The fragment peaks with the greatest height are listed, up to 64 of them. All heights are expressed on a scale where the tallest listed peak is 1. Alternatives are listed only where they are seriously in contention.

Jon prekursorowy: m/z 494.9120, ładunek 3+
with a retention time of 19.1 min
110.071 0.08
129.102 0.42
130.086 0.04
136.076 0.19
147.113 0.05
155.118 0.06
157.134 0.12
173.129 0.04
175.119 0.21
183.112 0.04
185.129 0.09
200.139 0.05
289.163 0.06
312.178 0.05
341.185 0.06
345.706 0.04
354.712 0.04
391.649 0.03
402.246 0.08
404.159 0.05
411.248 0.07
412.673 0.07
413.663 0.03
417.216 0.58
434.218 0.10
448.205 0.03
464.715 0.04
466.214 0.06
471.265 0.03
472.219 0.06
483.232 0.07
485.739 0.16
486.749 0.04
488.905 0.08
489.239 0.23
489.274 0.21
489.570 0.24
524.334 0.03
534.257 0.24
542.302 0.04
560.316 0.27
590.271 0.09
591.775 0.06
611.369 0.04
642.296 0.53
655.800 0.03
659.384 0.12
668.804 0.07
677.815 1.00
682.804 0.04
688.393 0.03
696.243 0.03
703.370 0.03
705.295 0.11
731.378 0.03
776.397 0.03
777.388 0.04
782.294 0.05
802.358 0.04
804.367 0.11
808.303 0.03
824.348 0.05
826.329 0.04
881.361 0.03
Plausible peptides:
1) KATDAEADVASLNR + a sodium ion in place of a proton (+21.982 Da) (site open) (very likely, 90%)
Neutral mass: 1481.714 Da
Explained peaks: 175.12 = y(1), 183.11 = b(2)-NH3, 200.14 = b(2), 289.16 = y(2), 402.25 = y(3), 404.16 = b(8)-NH3^2+, 412.67 = b(8)^2+, 434.22 = y(8)^2+, 471.27 = y(4)-H2O, 488.91 = precursor-H2O^3+, 489.24 = precursor-NH3^3+, 489.27 = y(4), 489.57 = precursor-NH3^3+ 13C, 534.26 = y(10)^2+, 542.30 = y(5)-H2O, 560.32 = y(5), 591.78 = y(11)^2+, 642.30 = y(12)^2+, 659.38 = y(6), 668.80 = y(13)-H2O^2+, 677.82 = y(13)^2+

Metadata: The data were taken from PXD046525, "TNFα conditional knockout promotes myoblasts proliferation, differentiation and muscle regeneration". The biological source of the sample is Mus musculus. Recorded for this sample: material: primary myoblasts; genotype: floxed control (Tnf flox); time: 2 days differentiation; extract: nuclear protein fraction. enzyme=trypsin. The instrument was Orbitrap Exploris 480, and the fragmentation method was HCD.